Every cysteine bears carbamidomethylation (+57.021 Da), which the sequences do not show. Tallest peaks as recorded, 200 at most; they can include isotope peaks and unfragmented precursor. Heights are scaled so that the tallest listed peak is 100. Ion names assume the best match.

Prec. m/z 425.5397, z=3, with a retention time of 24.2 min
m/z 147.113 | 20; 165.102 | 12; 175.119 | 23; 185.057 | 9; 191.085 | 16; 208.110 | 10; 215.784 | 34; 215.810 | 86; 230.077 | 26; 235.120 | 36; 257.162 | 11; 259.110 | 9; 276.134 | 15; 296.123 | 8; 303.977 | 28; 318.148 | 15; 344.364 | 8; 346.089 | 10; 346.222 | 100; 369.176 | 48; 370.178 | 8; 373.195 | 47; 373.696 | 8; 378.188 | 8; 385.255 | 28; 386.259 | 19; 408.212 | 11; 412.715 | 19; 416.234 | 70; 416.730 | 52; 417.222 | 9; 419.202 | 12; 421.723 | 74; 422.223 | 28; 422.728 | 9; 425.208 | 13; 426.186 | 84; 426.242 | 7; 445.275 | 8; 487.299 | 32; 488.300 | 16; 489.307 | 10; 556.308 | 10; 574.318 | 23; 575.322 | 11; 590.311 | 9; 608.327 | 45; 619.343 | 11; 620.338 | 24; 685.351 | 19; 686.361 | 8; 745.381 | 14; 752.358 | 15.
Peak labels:
147.113  y1
191.085  a2
318.148  b3
369.176  b4-CH4SO
370.178  b4-CH4SO iso1
373.195  y7++
373.696  y7++ iso1
408.212  y4
412.715  y8-H2O++
421.723  y8++
422.223  y8++ iso1
422.728  y8++ iso2
590.311  y6-H2O
608.327  y6
745.381  y7
Rank 1: M[+15.9949]AVDPHSLSSSK - almost certain, 99%
Mods: oxidation on M1
Chemical formula: C52H87N15O20S
Matched intensity: 29%
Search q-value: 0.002
Protein: Calbindin 2, (Calretinin) (calb2b, Q6PC56)
Precursor neutral mass: 1273.597 Da
Order taken from the database: M1-V3, S7-L8

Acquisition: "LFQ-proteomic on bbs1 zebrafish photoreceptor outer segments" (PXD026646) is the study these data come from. Organism: Danio rerio. Sample conditions: material: photoreceptor outer segments (retina); genotype: bbs1 knockout; time: adult, 5 months; extract: sucrose gradient enriched outer segments. Enzyme used for proteolysis: trypsin. Mass spectrometer Q Exactive HF, fragmentation HCD.